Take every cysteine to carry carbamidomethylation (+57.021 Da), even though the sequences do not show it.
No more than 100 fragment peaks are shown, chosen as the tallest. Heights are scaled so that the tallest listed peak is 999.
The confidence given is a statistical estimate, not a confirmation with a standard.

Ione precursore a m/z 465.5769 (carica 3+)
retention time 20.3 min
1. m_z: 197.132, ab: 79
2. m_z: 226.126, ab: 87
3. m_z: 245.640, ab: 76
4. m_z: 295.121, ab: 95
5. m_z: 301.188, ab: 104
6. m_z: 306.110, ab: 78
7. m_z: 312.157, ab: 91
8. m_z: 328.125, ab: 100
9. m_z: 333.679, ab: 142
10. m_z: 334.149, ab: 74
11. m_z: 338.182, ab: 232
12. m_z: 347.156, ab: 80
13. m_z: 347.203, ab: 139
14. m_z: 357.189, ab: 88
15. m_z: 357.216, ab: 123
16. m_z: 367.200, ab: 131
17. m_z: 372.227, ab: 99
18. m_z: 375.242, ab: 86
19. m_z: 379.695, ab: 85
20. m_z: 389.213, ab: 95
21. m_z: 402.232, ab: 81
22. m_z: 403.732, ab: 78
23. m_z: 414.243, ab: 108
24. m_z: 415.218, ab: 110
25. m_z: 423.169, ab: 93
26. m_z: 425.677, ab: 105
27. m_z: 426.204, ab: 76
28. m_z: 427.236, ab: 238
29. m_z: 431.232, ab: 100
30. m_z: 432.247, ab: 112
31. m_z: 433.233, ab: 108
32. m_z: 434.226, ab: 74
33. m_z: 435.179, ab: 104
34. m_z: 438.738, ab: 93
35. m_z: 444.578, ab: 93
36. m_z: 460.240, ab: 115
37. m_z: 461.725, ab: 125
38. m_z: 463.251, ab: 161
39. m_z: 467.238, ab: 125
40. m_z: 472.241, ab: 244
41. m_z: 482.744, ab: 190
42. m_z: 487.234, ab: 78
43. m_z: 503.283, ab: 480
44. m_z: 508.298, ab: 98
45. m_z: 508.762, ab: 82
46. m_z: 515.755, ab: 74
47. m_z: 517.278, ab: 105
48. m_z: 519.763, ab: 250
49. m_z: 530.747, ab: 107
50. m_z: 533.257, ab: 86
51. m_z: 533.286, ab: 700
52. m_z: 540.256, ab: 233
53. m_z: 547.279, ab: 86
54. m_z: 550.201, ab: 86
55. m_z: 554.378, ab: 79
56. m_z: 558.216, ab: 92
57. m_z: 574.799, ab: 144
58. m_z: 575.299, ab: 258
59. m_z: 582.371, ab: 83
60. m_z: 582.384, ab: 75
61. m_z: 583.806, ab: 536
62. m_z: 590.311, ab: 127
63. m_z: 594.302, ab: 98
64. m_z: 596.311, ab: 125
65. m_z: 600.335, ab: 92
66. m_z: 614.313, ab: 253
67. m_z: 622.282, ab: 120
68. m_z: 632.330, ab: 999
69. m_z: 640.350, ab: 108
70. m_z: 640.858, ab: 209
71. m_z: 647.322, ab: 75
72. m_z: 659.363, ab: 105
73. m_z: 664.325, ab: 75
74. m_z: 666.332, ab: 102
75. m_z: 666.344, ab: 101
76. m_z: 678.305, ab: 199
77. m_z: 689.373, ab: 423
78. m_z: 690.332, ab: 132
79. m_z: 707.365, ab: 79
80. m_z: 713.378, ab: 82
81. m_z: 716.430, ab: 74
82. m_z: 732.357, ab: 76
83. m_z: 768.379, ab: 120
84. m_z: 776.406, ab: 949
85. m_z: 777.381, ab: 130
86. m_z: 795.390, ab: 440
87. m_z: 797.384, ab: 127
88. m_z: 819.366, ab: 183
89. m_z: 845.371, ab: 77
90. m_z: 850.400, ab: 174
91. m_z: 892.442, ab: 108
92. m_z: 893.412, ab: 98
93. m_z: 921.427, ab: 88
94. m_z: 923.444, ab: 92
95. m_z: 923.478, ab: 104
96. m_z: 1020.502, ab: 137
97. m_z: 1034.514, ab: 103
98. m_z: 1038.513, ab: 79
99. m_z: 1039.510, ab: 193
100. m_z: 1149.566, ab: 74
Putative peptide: DLKDKYEADAVK (confident)
Matched intensity: 34%
Bonds covered: 8 of 11
Labelled peaks: 357.22 -> b(3), 372.23 -> internal KDK, 415.22 -> y(4)-NH3, 427.24 -> y(11)^3+, 432.25 -> y(4), 472.24 -> b(4), 503.28 -> y(5), 519.76 -> y(9)^2+, 530.75 -> b(9)-H2O^2+, 574.80 -> y(10)-H2O^2+, 575.30 -> y(10)-NH3^2+, 583.81 -> y(10)^2+, 600.34 -> b(5), 614.31 -> y(6)-H2O, 632.33 -> y(6), 640.35 -> y(11)^2+, 777.38 -> y(7)-H2O, 795.39 -> y(7), 892.44 -> b(7), 923.48 -> y(8), 1020.50 -> y(9)-H2O, 1038.51 -> y(9)

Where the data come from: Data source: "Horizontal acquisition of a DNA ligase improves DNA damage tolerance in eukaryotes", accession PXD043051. The sample material stems from Adineta vaga. Conditions of this sample: material: whole animal soluble protein extract. Cleaved with trypsin. Instrument | timsTOF Pro.